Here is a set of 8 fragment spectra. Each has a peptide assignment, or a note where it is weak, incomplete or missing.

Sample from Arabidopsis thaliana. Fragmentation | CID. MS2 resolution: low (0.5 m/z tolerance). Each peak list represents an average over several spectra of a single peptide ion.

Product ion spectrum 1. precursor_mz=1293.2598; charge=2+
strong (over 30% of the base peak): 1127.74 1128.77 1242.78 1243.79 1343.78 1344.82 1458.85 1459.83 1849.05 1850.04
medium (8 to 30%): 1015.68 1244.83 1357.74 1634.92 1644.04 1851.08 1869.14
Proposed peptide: [+304.2054]-K[+304.2054]SQYLDDIAILTGATVIR
Chance of being right: 0.90
Marked peaks: [(1127.74, "y11+"), (1242.78, "y12+"), (1357.74, "y13+"), (1849.05, "y17+"), (1343.78, "b6+"), (1458.85, "b7+"), (1869.14, "b11+"), (1128.77, "y11+ isotope"), (1243.79, "y12+ isotope"), (1344.82, "b6+ isotope"), (1459.83, "b7+ isotope"), (1850.04, "y17+ isotope")]

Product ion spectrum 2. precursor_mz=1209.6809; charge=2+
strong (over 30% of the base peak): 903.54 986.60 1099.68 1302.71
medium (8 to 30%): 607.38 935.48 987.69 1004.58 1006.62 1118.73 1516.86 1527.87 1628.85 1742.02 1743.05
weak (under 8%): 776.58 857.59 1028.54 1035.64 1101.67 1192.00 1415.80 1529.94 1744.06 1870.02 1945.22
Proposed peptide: [+304.2054]-GISDIITIPGLVNVDFADVR
Chance of being right: 0.90
Marked peaks: [(607.38, "y5+"), (935.48, "y8+"), (1628.85, "y15+"), (1742.02, "y16+"), (903.54, "b6+"), (1004.58, "b7+"), (986.60, "b7-H2O+"), (1099.68, "b8-H2O+"), (987.69, "b7-H2O+ isotope"), (1743.05, "y16+ isotope")]

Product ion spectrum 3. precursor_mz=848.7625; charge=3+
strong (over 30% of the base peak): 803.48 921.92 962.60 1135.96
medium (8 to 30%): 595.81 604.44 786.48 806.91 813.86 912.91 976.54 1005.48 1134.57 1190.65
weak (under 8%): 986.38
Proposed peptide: [+304.2054]-VDEISQTIDSDSFTVQNSVR
Chance of being right: 0.60
Marked peaks: [(803.48, "y7+"), (976.54, "b6+"), (1190.65, "b8+"), (595.81, "b8++"), (921.92, "b14++"), (1135.96, "b18++"), (786.48, "y7-NH3+"), (1134.57, "y10-H2O+"), (912.91, "b14-H2O++"), (962.60, "b15-H2O++")]

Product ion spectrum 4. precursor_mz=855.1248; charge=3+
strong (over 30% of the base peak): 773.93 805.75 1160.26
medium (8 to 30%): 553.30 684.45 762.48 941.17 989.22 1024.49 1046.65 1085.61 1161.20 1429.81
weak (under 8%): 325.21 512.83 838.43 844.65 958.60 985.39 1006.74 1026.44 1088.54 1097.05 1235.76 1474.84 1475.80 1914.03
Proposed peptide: [+304.2054]-TPTADFSPILQFEQDPVQIL
Chance of being right: 0.60
Marked peaks: [(684.45, "y6+"), (1088.54, "y9+"), (1024.49, "b7+"), (512.83, "b7++"), (1475.80, "b11+"), (1046.65, "b16++"), (1160.26, "b18++"), (773.93, "b18+++"), (989.22, "b15-H2O++"), (762.48, "a5+")]

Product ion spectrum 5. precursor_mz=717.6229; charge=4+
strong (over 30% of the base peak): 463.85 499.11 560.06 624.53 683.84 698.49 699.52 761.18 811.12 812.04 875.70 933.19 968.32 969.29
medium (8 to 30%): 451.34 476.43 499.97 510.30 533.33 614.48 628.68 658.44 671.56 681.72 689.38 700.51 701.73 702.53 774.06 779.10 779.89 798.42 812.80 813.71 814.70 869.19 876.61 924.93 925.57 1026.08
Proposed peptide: [+304.2054]-GVVATTDAVEGC[+57.0215]TGVNVAVMVGGFPR
Chance of being right: 0.90
Marked peaks: [(933.19, "y9+"), (811.12, "y16++"), (875.70, "y17++"), (924.93, "y18++"), (560.06, "b3+"), (968.32, "b17++")]

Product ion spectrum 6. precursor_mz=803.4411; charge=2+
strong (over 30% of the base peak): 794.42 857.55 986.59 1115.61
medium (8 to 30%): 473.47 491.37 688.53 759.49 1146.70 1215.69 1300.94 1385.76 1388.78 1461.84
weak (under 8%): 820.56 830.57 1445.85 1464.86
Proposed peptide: [+304.2054]-SVEEVASTGPGIR
Chance of being right: 0.90
Marked peaks: [(857.55, "y9+"), (986.59, "y10+"), (1115.61, "y11+"), (491.37, "b2+"), (473.47, "b2-H2O+"), (830.57, "b5-H2O+"), (1146.70, "b9-H2O+"), (1300.94, "b11-H2O+"), (820.56, "a5+"), (794.42, "precursor-H2O++")]

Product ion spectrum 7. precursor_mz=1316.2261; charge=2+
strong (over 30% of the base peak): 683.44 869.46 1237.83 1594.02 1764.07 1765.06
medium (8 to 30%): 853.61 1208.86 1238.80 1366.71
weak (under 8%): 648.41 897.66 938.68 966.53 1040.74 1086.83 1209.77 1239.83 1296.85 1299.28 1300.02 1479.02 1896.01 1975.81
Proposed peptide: [+304.2054]-K[+304.2054]AEAGGDELLGLPLESQQPA
Chance of being right: 0.60
Marked peaks: [(869.46, "y8+"), (1237.83, "b7+"), (1366.71, "b8+"), (1238.80, "b7+ isotope")]

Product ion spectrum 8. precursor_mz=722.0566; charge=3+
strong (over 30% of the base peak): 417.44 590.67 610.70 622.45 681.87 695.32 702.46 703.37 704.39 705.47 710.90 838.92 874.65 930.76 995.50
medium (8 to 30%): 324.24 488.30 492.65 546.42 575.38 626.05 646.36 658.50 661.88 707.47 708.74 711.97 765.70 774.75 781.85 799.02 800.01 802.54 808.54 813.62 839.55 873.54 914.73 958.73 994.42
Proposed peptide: [+304.2054]-FPTLASDIAAAANEALER
Chance of being right: 0.90
Marked peaks: [(417.44, "y3+"), (488.30, "y4+"), (802.54, "y7+"), (873.54, "y8+"), (808.54, "y16++"), (610.70, "b9++"), (646.36, "b10++"), (681.87, "b11++"), (774.75, "b13++"), (838.92, "b14++"), (874.65, "b15++"), (930.76, "b16++"), (995.50, "b17++"), (765.70, "b13-H2O++"), (622.45, "y12++ or a3+")]